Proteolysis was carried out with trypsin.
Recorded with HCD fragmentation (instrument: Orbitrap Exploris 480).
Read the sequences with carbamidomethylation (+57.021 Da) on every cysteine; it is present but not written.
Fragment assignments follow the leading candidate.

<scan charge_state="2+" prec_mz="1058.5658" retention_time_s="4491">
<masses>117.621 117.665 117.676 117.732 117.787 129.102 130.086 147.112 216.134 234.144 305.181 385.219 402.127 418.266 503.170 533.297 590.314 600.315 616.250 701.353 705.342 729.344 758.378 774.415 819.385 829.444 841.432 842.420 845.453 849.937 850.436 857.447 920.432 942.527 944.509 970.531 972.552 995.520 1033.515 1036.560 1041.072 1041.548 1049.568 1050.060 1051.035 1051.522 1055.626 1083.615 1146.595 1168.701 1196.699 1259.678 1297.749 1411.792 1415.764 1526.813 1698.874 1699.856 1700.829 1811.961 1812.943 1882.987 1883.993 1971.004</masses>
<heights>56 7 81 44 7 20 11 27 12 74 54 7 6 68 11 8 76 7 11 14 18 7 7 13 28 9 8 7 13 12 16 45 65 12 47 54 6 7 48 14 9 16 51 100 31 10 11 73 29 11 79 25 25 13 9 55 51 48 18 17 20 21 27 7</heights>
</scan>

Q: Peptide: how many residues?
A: It contains 20 residues.

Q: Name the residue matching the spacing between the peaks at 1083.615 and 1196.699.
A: It works out to 113.084, which fits leucine or isoleucine (L/I) (residue mass 113.084).

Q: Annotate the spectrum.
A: y1 at 147.112, y2 at 234.144, y3 at 305.181, y4 at 418.266, y5 at 533.297, y6 at 590.314, y7 at 705.342, y8 at 819.385, y9 at 920.432, y10 at 1033.515, y11 at 1146.595, y12 at 1259.678, y14 at 1415.764, y18(2+) at 944.509, b3 at 385.219, b5 at 600.315, b6 at 701.353, b7 at 758.378, b8 at 857.447, b9 at 970.531, b10 at 1083.615, b11 at 1196.699, b12 at 1297.749, b13 at 1411.792, b14 at 1526.813, b16 at 1698.874, b16(2+) at 849.937, b17 at 1811.961, b18 at 1882.987, y1-H2O at 129.102, y1-NH3 at 130.086, y2-H2O at 216.134, a10 at 1055.626, a11 at 1168.701, prec-H2O(2+) at 1049.568, prec-NH3(2+) at 1050.060, internal NDGD at 402.127, b16(2+)+i at 850.436, b18+i at 1883.993

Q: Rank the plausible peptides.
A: LDRNTTGVLLLTNDGDLASK (confident)